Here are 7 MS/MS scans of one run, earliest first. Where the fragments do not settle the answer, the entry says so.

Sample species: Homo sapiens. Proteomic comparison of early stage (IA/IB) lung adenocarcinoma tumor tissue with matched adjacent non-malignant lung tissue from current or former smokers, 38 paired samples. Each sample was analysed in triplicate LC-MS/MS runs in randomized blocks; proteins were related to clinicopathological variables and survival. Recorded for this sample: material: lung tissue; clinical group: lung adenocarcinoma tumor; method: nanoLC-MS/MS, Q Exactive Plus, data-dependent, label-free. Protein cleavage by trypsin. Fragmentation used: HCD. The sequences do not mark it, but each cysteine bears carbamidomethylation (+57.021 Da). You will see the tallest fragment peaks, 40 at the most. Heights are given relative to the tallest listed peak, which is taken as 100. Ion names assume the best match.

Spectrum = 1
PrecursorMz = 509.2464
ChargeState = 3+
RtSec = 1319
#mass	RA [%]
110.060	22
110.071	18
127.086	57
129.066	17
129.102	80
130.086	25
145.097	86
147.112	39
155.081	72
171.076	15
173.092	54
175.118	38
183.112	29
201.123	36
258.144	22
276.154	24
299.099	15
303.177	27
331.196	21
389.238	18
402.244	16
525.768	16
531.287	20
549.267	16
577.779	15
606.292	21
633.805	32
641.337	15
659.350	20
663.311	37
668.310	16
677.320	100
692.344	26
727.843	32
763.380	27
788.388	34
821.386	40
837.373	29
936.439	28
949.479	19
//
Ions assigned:
129.102  y1-H2O+
130.086  y1-NH3+
145.097  a2+
147.112  y1+
155.081  b2-H2O+
173.092  b2+
258.144  y2-H2O+
276.154  y2+
389.238  y3+
525.768  y9++
633.805  y11++
668.310  y12-H2O++
677.320  y12++
692.344  y6+
727.843  y13++
821.386  y7+
949.479  y8+
Interpretation: ATSSETKESTDIEK
How sure: confident, 99%
Modifications: none
Share of listed intensity explained: 55%
Taxon: Homo sapiens
Observed mass: 1524.717 Da
Residues the ladder does not order: S4-E5, S9-D11

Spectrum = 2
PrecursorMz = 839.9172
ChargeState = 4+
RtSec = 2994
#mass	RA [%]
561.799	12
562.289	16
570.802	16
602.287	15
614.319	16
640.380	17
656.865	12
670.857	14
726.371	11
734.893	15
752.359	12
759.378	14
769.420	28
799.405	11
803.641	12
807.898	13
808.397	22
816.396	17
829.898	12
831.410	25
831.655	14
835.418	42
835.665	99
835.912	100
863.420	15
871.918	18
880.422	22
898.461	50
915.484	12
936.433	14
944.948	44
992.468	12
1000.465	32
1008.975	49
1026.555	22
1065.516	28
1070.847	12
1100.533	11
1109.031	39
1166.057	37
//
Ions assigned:
561.799  b9-H2O++
562.289  b9-NH3++
570.802  b9++
614.319  b10++
640.380  b5+
670.857  b11++
726.371  b12-NH3++
734.893  b12++
752.359  y12++
769.420  b6+
799.405  b13++
816.396  y13++
835.418  p-H2O++++
835.665  p-NH3++++
835.912  p-NH3++++ iso1
863.420  y21+++
871.918  y14-NH3++
880.422  y14++
898.461  b7+
936.433  y15-NH3++
944.948  y15++
1000.465  y16-NH3++
1008.975  y16++
1026.555  b8+
1065.516  y17++
1070.847  b26+++
1100.533  y18-NH3++
1109.031  y18++
1166.057  y19++
Interpretation: IRQLEEEKNSLQEQQEEEEEARKNLEK
How sure: fairly confident, 90%
Modifications: none
Share of listed intensity explained: 83%
Taxon: Homo sapiens
Observed mass: 3355.640 Da
Residues the ladder does not order: I1-E5, E16-E26

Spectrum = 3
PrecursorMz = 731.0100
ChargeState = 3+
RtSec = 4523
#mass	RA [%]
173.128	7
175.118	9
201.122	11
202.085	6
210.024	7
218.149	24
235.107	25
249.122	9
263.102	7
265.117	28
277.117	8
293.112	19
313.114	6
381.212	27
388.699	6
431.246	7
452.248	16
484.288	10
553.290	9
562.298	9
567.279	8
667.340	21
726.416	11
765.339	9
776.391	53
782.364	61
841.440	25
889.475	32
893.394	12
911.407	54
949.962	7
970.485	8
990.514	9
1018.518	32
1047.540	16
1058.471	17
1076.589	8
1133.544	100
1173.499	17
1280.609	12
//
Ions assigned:
201.122  y2-NH3+
218.149  y2+
235.107  internal AY
249.122  internal FE-CO
263.102  internal DF
265.117  a2+
277.117  internal FE
293.112  b2+
381.212  y3+
388.699  b6++
452.248  y4+
484.288  internal LRVD
553.290  y5+
562.298  b4+
567.279  b9++
667.340  y6+
765.339  y7-NH3+
776.391  b6+
782.364  y7+
889.475  b7+
893.394  y8-H2O+
911.407  y8+
949.962  y16++
1018.518  b8+
1058.471  y9+
1133.544  b9+
1173.499  y10+
1280.609  b10+
Interpretation: YELRVDLEDFEN(deam)NTAYAK
How sure: fairly confident, 90%
Competing matches: YELRVDLEDFENN(deam)TAYAK - doubtful, 10%
These differ only in where the modification sits.
Modifications: deamidation on N12
Share of listed intensity explained: 84%
Taxon: Homo sapiens
Observed mass: 2190.008 Da
Residues the ladder does not order: Y1-E2, L3-R4, V5-D6, A17-K18

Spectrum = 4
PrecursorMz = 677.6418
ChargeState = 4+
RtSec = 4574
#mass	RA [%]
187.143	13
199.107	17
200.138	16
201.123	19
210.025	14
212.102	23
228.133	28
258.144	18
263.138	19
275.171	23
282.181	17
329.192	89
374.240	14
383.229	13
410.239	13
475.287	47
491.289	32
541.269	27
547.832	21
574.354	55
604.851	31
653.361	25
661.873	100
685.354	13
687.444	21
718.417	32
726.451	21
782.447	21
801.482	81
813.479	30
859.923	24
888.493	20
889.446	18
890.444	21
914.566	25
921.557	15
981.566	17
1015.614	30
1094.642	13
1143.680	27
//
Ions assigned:
200.138  internal LN-CO
201.123  internal VT
228.133  internal LN
258.144  y2-NH3+
275.171  y2+
282.181  internal PAL
374.240  y3+
475.287  y4+
491.289  b9++
547.832  b10++
574.354  y5+
604.851  b11++
653.361  b12-NH3++
661.873  b12++
687.444  y6+
718.417  b13++
726.451  b6+
782.447  b14++
801.482  y7+
813.479  b7+
888.493  b16-NH3++
914.566  y8+
981.566  b9+
1015.614  y9+
1094.642  b10+
1143.680  y10+
Interpretation: KLKQEVSPALNNLQQTLNIVTVQK selected as M+1
How sure: fairly confident, 90%
Modifications: none
Share of listed intensity explained: 71%
Taxon: Homo sapiens
Observed mass: 2706.538 Da (M+1 peak)
Residues the ladder does not order: K1-V6, P8-A9, Q23-K24

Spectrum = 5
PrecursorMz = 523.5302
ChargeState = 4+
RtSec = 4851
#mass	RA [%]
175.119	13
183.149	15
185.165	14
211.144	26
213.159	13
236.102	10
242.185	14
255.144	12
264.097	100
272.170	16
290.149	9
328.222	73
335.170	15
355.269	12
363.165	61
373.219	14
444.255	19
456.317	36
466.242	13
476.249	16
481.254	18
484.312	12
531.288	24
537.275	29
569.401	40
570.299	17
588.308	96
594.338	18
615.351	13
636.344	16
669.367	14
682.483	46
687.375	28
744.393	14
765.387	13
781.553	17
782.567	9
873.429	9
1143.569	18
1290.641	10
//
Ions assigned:
175.119  y1+
242.185  b2+
255.144  y2-NH3+
272.170  y2+
290.149  internal AAF
355.269  b3+
373.219  y3+
444.255  y4+
456.317  a4+
484.312  b4+
531.288  y5+
570.299  y6-H2O+
588.308  y6+
615.351  b5+
669.367  y7-H2O+
687.375  y7+
744.393  b6+
873.429  b7+
1143.569  b10+
1290.641  b11+
Interpretation: KLLEMEEQAAFLVGSATPR selected as M+1
How sure: fairly confident, 90%
Modifications: none
Share of listed intensity explained: 42%
Taxon: Homo sapiens
Observed mass: 2090.092 Da (M+1 peak)
Residues the ladder does not order: K1-L2, Q8-A10

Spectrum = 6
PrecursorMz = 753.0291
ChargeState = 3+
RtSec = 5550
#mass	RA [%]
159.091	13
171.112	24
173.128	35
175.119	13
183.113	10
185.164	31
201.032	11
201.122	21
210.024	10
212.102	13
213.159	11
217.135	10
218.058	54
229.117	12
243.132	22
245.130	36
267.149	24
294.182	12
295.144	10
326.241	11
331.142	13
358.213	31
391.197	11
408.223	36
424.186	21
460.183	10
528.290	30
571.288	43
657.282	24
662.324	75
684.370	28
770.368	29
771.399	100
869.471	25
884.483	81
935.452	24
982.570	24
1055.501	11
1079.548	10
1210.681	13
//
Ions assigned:
173.128  internal LS-CO
183.113  internal LS-H2O
185.164  internal VL-CO
201.122  internal LS
213.159  internal VL
218.058  b2+
229.117  internal LD
243.132  internal IE
294.182  y2+
331.142  b3+
391.197  y3-NH3+
408.223  y3+
460.183  b4+
571.288  y4+
662.324  y11-H2O++
684.370  y5+
771.399  y6+
884.483  y7+
Interpretation: GCIELDDLN(deam)ENVLSLYNFK
How sure: tentative, 40%
Competing matches: GCIELDDLNEN(deam)VLSLYNFK - doubtful, 30%; GCIELDDLNENVLSLYNFK selected as M+1 - doubtful, 25%
Taxon: Homo sapiens
Observed mass: 2256.065 Da

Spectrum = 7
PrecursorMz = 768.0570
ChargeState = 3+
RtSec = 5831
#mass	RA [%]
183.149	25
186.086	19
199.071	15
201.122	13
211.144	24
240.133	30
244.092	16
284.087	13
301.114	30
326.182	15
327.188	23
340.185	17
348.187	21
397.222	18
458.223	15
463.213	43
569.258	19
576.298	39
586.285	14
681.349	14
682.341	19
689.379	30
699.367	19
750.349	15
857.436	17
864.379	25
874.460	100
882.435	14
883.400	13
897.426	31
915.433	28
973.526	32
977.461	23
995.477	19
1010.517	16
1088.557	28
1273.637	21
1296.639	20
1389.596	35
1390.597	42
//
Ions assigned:
186.086  internal GQ
201.122  internal LS
244.092  internal DQ
301.114  internal GQD
348.187  y3+
458.223  b4+
463.213  y4+
569.258  b5-NH3+
576.298  y5+
586.285  b5+
681.349  b6-H2O+
682.341  b6-NH3+
689.379  y6+
699.367  b6+
857.436  y8-NH3+
874.460  y8+
897.426  b8-H2O+
915.433  b8+
973.526  y9+
1010.517  b9-H2O+
1088.557  y10+
1273.637  y12+
Interpretation: QTLDQLSEIGQDVGQLLDNSK selected as M+1
How sure: fairly confident, 90%
Modifications: none
Share of listed intensity explained: 60%
Taxon: Homo sapiens
Observed mass: 2301.149 Da (M+1 peak)
Residues the ladder does not order: Q1-D4, S7-E8, G10-Q11, G14-Q15, N19-K21